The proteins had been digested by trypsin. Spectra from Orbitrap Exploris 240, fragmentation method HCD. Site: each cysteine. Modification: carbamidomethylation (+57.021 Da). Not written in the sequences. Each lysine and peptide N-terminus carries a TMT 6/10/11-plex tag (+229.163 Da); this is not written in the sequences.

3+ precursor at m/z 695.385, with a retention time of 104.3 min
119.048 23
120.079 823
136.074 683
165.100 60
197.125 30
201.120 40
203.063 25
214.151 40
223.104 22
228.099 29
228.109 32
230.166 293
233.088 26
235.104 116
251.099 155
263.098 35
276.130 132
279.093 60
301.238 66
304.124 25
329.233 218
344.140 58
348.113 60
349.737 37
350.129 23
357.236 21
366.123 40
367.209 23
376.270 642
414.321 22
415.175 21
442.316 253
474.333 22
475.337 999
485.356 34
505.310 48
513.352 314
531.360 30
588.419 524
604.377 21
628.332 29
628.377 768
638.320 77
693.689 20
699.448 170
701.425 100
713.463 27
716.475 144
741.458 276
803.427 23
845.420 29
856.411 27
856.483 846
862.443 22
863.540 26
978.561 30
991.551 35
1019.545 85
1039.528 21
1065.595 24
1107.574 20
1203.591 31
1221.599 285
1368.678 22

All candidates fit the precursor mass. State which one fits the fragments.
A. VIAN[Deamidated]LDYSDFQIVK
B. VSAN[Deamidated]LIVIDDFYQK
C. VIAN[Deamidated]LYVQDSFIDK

The answer is A.

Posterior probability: 99%
Labelled peaks: y2 475.337 | b6 856.483 | imm. F 120.079 | b4 628.377 | imm. Y 136.074 | y1 376.270 | y3 588.419 | b3 513.352 | intact tag 230.166 | b9 1221.599 | b5 741.458 | b2 442.316 | b1 329.233 | y4-NH3 699.448 | int(YS) 251.099 | y4 716.475 | int(FQ) 276.130 | int(DF-CO) 235.104 | b7 1019.545 | a1 301.238 | int(DY) 279.093 | int(DYS-H2O) 348.113 | int(N[Deamidated]LD) 344.140 | int(DYS) 366.123 | int(DF) 263.098 | a7 991.551 | a3 485.356 | b9-H2O 1203.591 | y6 978.561 | a5 713.463 | y5 863.540 | int(YS-H2O) 233.088 | int(SD) 203.063 | y7 1065.595 | int(SDF) 350.129 | b10 1368.678 | a2 414.321 | int(YS-CO) 223.104 | int(AN[Deamidated]LD) 415.175